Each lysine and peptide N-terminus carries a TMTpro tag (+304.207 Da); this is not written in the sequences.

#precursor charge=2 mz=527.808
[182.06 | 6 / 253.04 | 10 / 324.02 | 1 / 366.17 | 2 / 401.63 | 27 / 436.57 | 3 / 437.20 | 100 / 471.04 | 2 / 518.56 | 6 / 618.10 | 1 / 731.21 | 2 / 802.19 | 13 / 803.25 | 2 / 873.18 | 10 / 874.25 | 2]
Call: VVDLAAY 98%
Monoisotopic mass: 1053.6031 Da
Matched intensity: 82%
Bonds covered: 4 of 6
Measured neutral mass: 1053.601 Da
Peptide ends: one end was not made by the enzyme
Fragment annotation:
| m/z | ion |
|---|---|
| 437.20 | y4 |
| 802.19 | b5 |
| 253.04 | y2 |
| 873.18 | b6 |
| 518.56 | prec-18(2+) |
| 182.06 | y1 |
| 731.21 | b4 |
| 803.25 | b5 13C |
| 874.25 | b6 13C |
| 324.02 | y3 |

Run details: Sample source (organism): Bacillus phage SPO1. Sample details: material: phage-infected cell lysate; extract: soluble protein after heat treatment (PISA); multiplexed conditions: buffer control, 3′3′-cGAMP 200 µM, 3′3′-cGG 200 µM; heat gradient 48–58 °C. Peptides were produced with trypsin as the protease. Acquisition details: instrument Orbitrap Eclipse, fragmentation CID. Fragment m/z values are accurate only to about 0.5.